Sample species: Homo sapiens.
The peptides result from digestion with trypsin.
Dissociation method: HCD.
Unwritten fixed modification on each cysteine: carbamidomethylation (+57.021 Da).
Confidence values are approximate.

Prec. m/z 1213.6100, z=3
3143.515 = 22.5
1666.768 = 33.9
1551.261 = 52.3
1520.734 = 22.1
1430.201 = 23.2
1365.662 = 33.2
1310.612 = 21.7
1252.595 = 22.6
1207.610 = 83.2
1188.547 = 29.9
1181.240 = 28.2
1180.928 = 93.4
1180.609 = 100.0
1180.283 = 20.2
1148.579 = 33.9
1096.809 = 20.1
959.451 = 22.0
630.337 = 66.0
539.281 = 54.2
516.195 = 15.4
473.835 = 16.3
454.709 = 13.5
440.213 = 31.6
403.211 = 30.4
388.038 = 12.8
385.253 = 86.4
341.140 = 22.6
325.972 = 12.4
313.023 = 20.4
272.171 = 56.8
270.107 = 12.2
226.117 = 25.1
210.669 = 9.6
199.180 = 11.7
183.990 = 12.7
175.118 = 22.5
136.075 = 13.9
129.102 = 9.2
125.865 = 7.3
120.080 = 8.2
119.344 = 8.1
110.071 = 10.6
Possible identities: {"VPQDVLQKLLESLQENHFQEDEQFLGAVMPR as its M+1 isotope": "40%", "VPQDVLQKLLESLQ[Deamidated]ENHFQEDEQFLGAVMPR": "25%", "VPQDVLQKLLESLQENHFQEDEQ[Deamidated]FLGAVMPR": "15%", "VPQDVLQKLLESLQEN[Deamidated]HFQEDEQFLGAVMPR": "5%", "something else": "15%"}
From protein: Selenide, water dikinase 1 (SEPHS1, P49903)
Protein positions: 33-63
Taxon: Homo sapiens
Measured neutral mass: 3637.808 Da (M+1 peak)
Fragment annotation under the best match:
  1207.610 p-NH3(3+)
  630.337 y6
  272.171 y2
  539.281 b5
  1365.662 y23(2+)
  440.213 b4
  403.211 y3
  175.118 y1
  959.451 y16(2+)
  110.071 immonium H
  120.080 immonium F